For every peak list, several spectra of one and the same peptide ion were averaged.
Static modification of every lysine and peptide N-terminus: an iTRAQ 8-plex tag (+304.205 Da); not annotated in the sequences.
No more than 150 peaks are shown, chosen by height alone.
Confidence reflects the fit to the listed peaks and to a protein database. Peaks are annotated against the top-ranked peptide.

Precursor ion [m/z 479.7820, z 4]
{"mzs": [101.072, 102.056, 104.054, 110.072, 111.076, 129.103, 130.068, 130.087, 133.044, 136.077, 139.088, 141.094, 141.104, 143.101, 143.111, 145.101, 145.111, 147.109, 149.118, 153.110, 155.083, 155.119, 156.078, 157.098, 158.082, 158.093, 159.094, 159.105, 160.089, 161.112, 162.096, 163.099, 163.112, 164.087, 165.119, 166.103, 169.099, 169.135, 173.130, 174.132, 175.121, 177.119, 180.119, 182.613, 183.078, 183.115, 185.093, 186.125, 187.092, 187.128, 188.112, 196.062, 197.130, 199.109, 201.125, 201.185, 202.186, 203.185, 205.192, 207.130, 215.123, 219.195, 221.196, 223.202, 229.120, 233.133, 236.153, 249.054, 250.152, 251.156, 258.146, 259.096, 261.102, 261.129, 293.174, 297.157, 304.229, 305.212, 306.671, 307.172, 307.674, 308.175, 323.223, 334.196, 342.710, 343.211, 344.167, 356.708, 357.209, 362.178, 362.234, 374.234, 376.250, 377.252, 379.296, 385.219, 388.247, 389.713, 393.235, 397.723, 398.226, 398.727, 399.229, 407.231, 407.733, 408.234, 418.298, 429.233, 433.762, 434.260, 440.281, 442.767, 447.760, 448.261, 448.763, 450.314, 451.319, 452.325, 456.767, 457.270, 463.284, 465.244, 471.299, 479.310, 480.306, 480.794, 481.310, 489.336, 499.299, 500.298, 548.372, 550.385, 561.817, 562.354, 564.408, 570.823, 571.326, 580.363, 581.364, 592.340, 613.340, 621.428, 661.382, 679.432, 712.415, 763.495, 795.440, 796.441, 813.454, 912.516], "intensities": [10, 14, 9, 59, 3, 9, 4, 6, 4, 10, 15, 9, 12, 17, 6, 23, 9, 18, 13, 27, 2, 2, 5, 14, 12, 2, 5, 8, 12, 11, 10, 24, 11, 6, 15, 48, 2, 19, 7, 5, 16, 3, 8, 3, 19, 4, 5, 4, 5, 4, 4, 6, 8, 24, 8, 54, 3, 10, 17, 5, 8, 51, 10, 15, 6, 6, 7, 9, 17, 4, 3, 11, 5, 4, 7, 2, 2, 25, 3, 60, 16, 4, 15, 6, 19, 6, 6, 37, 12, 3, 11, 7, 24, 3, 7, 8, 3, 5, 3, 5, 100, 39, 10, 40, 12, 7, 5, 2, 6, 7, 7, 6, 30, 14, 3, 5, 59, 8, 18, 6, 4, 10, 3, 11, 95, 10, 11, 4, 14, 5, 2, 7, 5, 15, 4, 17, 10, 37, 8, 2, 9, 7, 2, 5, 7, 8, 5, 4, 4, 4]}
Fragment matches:
y1: 451.319
y2: 580.363
y3: 679.432
b1: 362.234
b2: 499.299
b2(2+): 250.152
b3: 613.340
b3(2+): 307.172
b4: 712.415
b4(2+): 356.708
b5: 813.454
b5(2+): 407.231
b6: 912.516
b6(2+): 456.767
b8(2+): 570.823
y2-H2O: 562.354
b5-H2O: 795.440
b5-H2O(2+): 398.226
b6-H2O(2+): 447.760
b8-H2O(2+): 561.817
a2: 471.299
int. TVID: 429.233
Imm-E: 102.056
Imm-H: 110.072
whole tag: 305.212
Imm-H 13C: 111.076
b3(2+) 13C: 307.674
b3(2+) 13C2: 308.175
b4(2+) 13C: 357.209
b5-H2O(2+) 13C: 398.727
b5-H2O(2+) 13C2: 399.229
b5(2+) 13C: 407.733
b5(2+) 13C2: 408.234
b6-H2O(2+) 13C: 448.261
b6-H2O(2+) 13C2: 448.763
y1 13C: 452.325
b6(2+) 13C: 457.270
b2 13C: 500.298
b8(2+) 13C: 571.326
y2 13C: 581.364
b5-H2O 13C: 796.441
Peptide matches:
- GHNVTVIDPVEK (confidence 99%)
PTMs: only the fixed ones | Bond coverage: 10 of 11 | Taxon: Escherichia coli

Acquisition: Biological source: Escherichia coli. Fragmentation method: HCD.